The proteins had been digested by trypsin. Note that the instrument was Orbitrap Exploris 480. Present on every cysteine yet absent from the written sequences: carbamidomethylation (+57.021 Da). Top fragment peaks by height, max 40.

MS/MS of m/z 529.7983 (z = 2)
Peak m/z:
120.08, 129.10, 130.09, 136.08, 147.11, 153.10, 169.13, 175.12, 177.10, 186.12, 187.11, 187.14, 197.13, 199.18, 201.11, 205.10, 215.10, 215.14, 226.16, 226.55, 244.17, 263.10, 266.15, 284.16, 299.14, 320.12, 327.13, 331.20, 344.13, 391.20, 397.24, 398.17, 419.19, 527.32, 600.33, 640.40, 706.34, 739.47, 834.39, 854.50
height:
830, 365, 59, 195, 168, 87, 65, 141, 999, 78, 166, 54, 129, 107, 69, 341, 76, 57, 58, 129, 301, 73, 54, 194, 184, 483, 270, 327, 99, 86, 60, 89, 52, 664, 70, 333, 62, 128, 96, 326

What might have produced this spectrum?
GFDVLPVSPK [99%]

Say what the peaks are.
y1 +K (147.11), y2 +P (244.17), y3 +S (331.20), y5 +PV (527.32), y6 +L (640.40), y7 +V (739.47), y8 +D (854.50), b2 +GF (205.10), b3 +D (320.12), b4 +V (419.19), y1-H2O (129.10), y1-NH3 (130.09), y2-H2O (226.16), a2 (177.10), a4 (391.20), int. PV-CO (169.13), int. VS (187.11), int. PV (197.13), int. DV (215.10), int. FD (263.10), int. PVS-H2O (266.15), int. PVS (284.16), int. LPVS (397.24), imm(F) (120.08)